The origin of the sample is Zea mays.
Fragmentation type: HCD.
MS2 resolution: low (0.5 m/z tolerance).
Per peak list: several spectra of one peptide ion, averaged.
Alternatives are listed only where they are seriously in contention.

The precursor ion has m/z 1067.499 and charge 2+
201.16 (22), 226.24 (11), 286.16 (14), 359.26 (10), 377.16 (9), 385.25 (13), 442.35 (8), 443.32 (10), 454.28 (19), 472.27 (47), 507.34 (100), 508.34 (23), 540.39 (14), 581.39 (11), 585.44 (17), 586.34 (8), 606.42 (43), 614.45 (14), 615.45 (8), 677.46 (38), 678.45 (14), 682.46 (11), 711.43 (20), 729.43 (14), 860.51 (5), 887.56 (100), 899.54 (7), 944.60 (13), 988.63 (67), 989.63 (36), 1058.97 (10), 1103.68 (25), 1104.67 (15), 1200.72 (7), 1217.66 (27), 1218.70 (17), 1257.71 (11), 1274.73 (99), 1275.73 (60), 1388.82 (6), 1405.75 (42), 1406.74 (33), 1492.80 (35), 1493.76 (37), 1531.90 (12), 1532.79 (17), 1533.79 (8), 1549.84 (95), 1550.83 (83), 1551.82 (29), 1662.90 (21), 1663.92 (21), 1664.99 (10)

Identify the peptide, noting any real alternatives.
DGVEALGSMGNDTPLAVMSNR
P(correct): 99%
Also possible: -

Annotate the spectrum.
ion	m/z
y(4)	507.34
y(5)	606.42
y(6)	677.46
y(8)	887.56
y(9)	988.63
y(10)	1103.68
y(11)	1217.66
y(12)	1274.73
y(13)	1405.75
y(14)	1492.80
y(15)	1549.84
y(16)	1662.90
b(5)	472.27
b(6)	585.44
b(8)	729.43
b(9)	860.51
y(3)-17	359.26
y(11)-17	1200.72
y(12)-17	1257.71
y(13)-17	1388.82
y(15)-17	1532.79
b(5)-18	454.28
b(8)-18	711.43
b(10)-18	899.54
a(7)	614.45
y(4) 13C	508.34
b(6) 13C	586.34
y(6) 13C	678.45
y(9) 13C	989.63
y(10) 13C	1104.67
y(11) 13C	1218.70
y(12) 13C	1275.73
y(13) 13C	1406.74
y(14) 13C	1493.76
y(15)-17 13C	1533.79
y(15) 13C	1550.83
y(16) 13C	1663.92

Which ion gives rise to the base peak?
The identity of the m/z 507.34 peak is y(4): the last 4 residues (MSNR), charge 1+.

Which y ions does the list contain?
y4, y5, y6, y8, y9, y10, y11, y12, y13, y14, y15 and y16.